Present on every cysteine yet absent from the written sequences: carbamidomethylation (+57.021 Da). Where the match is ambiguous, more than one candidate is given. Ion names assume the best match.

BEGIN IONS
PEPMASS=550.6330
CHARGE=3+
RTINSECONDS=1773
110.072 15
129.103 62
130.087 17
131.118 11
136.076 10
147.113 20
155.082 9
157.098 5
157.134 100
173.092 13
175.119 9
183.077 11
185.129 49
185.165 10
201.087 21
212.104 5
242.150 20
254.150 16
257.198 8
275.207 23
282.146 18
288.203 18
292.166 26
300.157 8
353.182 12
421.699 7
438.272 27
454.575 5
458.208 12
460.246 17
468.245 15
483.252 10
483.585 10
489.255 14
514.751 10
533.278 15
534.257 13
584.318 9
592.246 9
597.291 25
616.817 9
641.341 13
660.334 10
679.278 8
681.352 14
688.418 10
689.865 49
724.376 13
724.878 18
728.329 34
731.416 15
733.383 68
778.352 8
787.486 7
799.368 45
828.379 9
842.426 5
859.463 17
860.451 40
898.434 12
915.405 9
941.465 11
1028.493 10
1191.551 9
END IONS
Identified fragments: 147.113 is y1 +K | 275.207 is y2 +K | 438.272 is y3 +Y | 688.418 is y5 +HI | 787.486 is y6 +V | 584.318 is y9 2+ +NHE | 641.341 is y10 2+ +N | 689.865 is y11 2+ +P | 460.246 is y11 3+ | 733.383 is y12 2+ +S | 489.255 is y12 3+ | 185.129 is b2 +AL | 483.252 is b5 +SPN | 129.103 is y1-H2O | 130.087 is y1-NH3 | 257.198 is y2-H2O | 681.352 is y11-NH3 2+ | 724.376 is y12-H2O 2+ | 254.150 is b3-H2O | 157.134 is a2 | 212.104 is internal PN | 292.166 is internal YK | 592.246 is internal PNNHE | 110.072 is immonium H | 136.076 is immonium Y | 724.878 is y12-H2O 2+ M+1
Shortlist:
1. ALSPNNHEVHIYKK (almost certain)
Modified residues: none
Chemical formula: C74H116N22O21
Calculated mass: 1648.8685 Da
Matched intensity: 54%
Observed mass: 1648.877 Da

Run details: Derived from Homo sapiens. Fragmentation type: HCD.